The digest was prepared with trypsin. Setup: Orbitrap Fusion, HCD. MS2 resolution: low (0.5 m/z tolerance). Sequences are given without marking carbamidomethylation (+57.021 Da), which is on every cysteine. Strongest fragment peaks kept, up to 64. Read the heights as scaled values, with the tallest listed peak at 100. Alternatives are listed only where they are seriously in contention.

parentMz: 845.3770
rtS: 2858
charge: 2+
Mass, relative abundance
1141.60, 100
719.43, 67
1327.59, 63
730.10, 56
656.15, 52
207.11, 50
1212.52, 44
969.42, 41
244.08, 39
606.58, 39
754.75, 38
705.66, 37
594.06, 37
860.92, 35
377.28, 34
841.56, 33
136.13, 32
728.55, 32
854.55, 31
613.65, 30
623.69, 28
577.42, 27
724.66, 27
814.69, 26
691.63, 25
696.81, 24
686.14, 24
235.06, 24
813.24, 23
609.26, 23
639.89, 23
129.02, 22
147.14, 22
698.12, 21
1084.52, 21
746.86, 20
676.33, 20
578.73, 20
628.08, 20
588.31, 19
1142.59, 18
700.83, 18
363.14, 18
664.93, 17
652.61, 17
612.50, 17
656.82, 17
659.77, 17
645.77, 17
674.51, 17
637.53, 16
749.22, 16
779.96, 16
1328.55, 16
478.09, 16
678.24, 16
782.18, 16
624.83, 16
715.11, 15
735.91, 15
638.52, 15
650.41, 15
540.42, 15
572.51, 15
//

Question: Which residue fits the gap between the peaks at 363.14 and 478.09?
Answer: With a residue mass of 115.03, aspartate (D) matches the gap of 114.95.

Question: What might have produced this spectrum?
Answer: AYQDAGDDYNSIMVK
Probability: 0.99
Next best: n/a

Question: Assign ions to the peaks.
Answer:
mz,ion
136.13,imm(Y)
147.14,y1
207.11,a2
235.06,b2
363.14,b3
377.28,y3
478.09,b4
577.42,y5
588.31,b6-18
606.58,b6 or y11(2+)
674.51,y6-17
691.63,y6
728.55,y13(2+)
854.55,y7
969.42,y8
1084.52,y9
1141.60,y10
1142.59,y10 isotope
1212.52,y11
1327.59,y12
1328.55,y12 isotope